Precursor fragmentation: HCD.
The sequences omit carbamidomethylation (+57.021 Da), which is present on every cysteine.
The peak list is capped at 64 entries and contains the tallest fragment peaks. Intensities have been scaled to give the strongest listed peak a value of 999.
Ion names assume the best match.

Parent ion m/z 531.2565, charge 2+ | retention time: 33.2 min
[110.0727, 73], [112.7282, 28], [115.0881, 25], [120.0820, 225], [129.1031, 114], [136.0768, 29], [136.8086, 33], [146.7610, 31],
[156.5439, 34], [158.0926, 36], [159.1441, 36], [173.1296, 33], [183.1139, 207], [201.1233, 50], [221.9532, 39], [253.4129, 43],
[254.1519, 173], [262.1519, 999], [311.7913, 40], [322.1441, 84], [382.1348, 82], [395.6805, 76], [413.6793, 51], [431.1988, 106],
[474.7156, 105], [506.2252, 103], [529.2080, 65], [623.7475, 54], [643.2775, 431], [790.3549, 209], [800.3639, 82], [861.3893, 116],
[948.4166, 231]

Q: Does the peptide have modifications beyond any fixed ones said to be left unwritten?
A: No, nothing to report.

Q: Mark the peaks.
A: y2 at 262.15 | y4 at 506.23 | y5 at 643.28 | y5++ at 322.14 | y6 at 790.35 | y6++ at 395.68 | y7 at 861.39 | y7++ at 431.20 | y8 at 948.42 | y8++ at 474.72 | b2 at 201.12 | b7 at 800.36 | y1-NH3 at 158.09 | b2-H2O at 183.11 | b3-H2O at 254.15 | a2 at 173.13 | int(HED) at 382.13 | int(FHED) at 529.21 | imm(H) at 110.07 | imm(F) at 120.08

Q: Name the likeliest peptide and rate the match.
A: ISAFHEDSR (very high)

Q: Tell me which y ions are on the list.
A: y2, y4, y5, y6, y7 and y8.

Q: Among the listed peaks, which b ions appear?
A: b2 and b7.